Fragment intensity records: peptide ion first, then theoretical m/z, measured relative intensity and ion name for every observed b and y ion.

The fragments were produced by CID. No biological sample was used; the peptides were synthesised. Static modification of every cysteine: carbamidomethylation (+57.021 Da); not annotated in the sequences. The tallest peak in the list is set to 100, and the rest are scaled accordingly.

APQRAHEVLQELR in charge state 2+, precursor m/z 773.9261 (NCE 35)
288.203 62 y2
297.156 2 b3
395.701 4 b7(2+)
417.246 4 y3
445.236 6 b8(2+)
453.257 19 b4
501.778 5 b9(2+)
512.283 2 y8(2+)
524.294 10 b5
545.304 8 y4
547.801 4 y9(2+)
565.807 14 b10(2+)
625.852 32 y10(2+)
630.328 31 b11(2+)
658.388 14 y5
661.353 19 b6
686.870 21 b12(2+)
689.881 15 y11(2+)
738.408 18 y12(2+)
757.457 100 y6
790.395 45 b7
886.499 14 y7
889.464 17 b8
1002.548 17 b9
1023.558 29 y8
1094.595 46 y9
1130.607 11 b10
1250.696 4 y10
1259.649 90 b11
1372.733 26 b12

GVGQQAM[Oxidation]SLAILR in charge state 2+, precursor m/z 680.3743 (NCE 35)
214.119 1 b3
288.203 49 y2
336.724 3 y6(2+)
342.177 10 b4
401.287 48 y3
445.760 3 y8(2+)
470.236 13 b5
472.324 60 y4
509.789 10 y9(2+)
541.273 12 b6
573.819 16 y10(2+)
585.408 28 y5
602.329 64 y11(2+)
651.864 25 y12(2+)
672.440 55 y6
688.308 9 b7
775.340 15 b8
819.476 51 y7
888.424 19 b9
890.513 100 y8
959.461 19 b10
1018.571 63 y9
1072.546 34 b11
1146.630 1 y10
1185.630 21 b12
1203.651 9 y11

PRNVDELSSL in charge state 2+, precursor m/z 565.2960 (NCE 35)
219.134 40 y2
254.161 4 b2
291.653 1 b5(2+)
306.166 22 y3
356.175 2 b6(2+)
368.204 1 b3
412.717 20 b7(2+)
419.250 8 y4
456.233 32 b8(2+)
467.272 16 b4
499.749 51 b9(2+)
516.770 1 y9(2+)
548.293 40 y5
582.299 27 b5
663.320 4 y6
711.342 32 b6
824.426 100 b7
876.431 2 y8
911.458 73 b8
998.490 15 b9

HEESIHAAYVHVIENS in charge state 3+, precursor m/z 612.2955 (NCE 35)
220.093 5 y2
267.109 3 b2
349.135 8 y3
367.167 40 b6(2+)
396.151 5 b3
402.685 30 b7(2+)
438.204 23 b8(2+)
462.219 5 y4
480.743 5 y8(2+)
483.183 3 b4
516.261 10 y9(2+)
519.736 20 b9(2+)
551.780 15 y10(2+)
561.288 12 y5
569.270 23 b10(2+)
596.267 15 b5
637.799 58 b11(2+)
687.333 85 b12(2+)
698.347 5 y6
720.367 5 y13(2+)
733.326 5 b6
743.875 97 b13(2+)
784.889 10 y14(2+)
797.415 10 y7
804.363 3 b7
808.397 100 b14(2+)
849.410 8 y15(2+)
865.418 38 b15(2+)
875.401 3 b8
960.479 5 y8
1031.516 12 y9
1102.553 8 y10
1137.532 8 b10